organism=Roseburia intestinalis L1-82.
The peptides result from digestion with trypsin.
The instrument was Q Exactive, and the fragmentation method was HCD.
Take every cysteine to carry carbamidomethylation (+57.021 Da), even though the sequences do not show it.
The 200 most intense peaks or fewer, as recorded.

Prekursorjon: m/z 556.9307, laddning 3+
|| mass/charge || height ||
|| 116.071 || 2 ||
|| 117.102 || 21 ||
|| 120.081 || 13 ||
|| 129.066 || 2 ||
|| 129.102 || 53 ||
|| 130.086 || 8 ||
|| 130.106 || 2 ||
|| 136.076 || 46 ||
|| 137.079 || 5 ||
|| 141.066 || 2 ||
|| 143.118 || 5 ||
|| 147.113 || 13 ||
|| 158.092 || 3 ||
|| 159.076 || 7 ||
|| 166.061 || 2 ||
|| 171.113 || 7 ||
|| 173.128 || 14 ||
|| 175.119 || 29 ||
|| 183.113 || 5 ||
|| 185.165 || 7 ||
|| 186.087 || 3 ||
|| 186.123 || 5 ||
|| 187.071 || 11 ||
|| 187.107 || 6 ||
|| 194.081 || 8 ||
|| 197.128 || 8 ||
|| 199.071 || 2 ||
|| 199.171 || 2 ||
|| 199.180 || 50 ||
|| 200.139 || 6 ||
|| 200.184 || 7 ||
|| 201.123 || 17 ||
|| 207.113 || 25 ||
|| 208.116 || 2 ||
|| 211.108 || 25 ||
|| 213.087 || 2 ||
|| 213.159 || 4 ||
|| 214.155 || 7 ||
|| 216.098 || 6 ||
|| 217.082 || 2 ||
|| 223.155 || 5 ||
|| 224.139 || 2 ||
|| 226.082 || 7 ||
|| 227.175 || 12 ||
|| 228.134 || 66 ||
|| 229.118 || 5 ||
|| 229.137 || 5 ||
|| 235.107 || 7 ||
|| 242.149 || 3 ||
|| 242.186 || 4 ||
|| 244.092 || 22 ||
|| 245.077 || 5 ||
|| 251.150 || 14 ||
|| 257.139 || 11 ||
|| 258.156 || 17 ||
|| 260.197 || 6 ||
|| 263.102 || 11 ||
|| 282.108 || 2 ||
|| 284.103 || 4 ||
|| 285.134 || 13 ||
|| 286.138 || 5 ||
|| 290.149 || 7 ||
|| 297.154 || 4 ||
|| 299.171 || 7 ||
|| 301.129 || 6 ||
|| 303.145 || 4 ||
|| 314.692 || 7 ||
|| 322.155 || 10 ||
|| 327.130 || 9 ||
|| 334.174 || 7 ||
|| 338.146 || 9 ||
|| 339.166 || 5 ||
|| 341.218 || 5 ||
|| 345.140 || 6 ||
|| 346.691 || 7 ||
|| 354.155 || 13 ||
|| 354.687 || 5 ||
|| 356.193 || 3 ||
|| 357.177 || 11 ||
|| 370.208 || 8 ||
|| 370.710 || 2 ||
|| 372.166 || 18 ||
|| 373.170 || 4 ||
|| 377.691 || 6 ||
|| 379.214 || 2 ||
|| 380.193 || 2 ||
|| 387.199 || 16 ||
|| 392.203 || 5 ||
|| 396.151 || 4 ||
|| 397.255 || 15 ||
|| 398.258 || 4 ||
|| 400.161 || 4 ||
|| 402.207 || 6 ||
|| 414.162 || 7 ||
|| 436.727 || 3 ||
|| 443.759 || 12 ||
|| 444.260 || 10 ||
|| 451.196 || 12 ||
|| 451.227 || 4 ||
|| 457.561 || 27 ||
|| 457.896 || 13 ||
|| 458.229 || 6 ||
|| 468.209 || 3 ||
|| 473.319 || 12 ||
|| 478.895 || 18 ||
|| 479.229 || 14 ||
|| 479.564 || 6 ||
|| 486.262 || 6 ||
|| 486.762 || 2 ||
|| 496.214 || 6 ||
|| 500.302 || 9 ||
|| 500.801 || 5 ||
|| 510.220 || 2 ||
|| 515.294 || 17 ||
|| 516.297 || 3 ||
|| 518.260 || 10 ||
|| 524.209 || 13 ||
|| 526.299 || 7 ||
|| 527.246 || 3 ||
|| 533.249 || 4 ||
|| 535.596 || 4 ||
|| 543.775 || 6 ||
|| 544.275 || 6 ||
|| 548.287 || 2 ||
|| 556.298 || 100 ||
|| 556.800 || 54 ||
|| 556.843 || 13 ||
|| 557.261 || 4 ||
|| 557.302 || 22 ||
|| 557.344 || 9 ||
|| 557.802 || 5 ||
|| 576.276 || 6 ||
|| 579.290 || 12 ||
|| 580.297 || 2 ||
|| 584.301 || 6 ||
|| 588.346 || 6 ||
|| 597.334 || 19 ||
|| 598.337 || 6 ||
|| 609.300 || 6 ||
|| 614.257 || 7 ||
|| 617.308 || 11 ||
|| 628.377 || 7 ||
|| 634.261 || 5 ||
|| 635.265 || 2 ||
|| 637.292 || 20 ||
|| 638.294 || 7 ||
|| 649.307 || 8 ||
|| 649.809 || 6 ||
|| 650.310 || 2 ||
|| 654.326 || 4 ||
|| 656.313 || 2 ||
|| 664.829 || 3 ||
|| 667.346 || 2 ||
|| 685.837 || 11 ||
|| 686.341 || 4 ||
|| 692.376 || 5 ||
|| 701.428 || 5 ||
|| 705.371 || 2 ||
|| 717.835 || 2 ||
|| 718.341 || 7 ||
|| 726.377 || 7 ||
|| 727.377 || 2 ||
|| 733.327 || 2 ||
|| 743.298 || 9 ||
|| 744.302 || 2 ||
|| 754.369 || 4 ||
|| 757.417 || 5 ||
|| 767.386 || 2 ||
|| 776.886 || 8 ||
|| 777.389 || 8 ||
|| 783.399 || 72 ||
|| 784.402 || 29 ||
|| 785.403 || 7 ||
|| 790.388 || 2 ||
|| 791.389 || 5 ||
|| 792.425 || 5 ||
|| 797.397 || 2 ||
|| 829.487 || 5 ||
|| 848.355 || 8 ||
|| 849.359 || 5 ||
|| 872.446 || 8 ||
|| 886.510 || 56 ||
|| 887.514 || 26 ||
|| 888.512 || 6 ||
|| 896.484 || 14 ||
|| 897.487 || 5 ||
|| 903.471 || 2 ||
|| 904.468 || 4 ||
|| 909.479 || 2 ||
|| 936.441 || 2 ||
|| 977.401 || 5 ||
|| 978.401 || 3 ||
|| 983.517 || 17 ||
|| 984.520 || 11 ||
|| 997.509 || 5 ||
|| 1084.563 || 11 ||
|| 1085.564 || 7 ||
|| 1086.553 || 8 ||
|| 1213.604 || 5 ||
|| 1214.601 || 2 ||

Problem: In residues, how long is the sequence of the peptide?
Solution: Peptide length = 13 residues.

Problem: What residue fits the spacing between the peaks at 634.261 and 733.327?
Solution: The gap is 99.066, which matches valine (V), residue mass 99.068.

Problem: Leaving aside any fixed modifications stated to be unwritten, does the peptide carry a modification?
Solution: Yes, list oxidation on M12.

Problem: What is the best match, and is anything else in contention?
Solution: AYHFDVDELKEM(+15.99)R [near certain]

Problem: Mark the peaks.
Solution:
175.119 → y1+
322.155 → y2+
451.196 → y3+
579.290 → y4+
290.149 → y4++
692.376 → y5+
346.691 → y5++
936.441 → y7+
518.260 → y8++
649.307 → y10++
717.835 → y11++
478.895 → y11+++
533.249 → y12+++
235.107 → b2+
372.166 → b3+
634.261 → b5+
733.327 → b6+
848.355 → b7+
977.401 → b8+
158.092 → y1-NH3+
258.156 → y2-CH4SO+
387.199 → y3-CH4SO+
515.294 → y4-CH4SO+
628.377 → y5-CH4SO+
314.692 → y5-CH4SO++
757.417 → y6-CH4SO+
402.207 → y6-H2O++
872.446 → y7-CH4SO+
486.262 → y8-CH4SO++
617.308 → y10-CH4SO++
685.837 → y11-CH4SO++
354.155 → b3-H2O+
207.113 → a2+
535.596 → p-CH4SO+++
120.081 → F immonium
136.076 → Y immonium
137.079 → Y immonium M+1
208.116 → a2+ M+1
373.170 → b3+ M+1
479.229 → y11+++ M+1
479.564 → y11+++ M+2
486.762 → y8-CH4SO++ M+1
516.297 → y4-CH4SO+ M+1
580.297 → y4+ M+1
635.265 → b5+ M+1
649.809 → y10++ M+1
650.310 → y10++ M+2
686.341 → y11-CH4SO++ M+1
849.359 → b7+ M+1
978.401 → b8+ M+1
Another precursor seems to contribute: LIGGALDGLKR, charge 2, m/z 556.84; its peaks: b2+ 227.175, b4+ 341.218, y4+ 473.319, y5+ 588.346, y6+ 701.428, y8+ 829.487, y9+ 886.510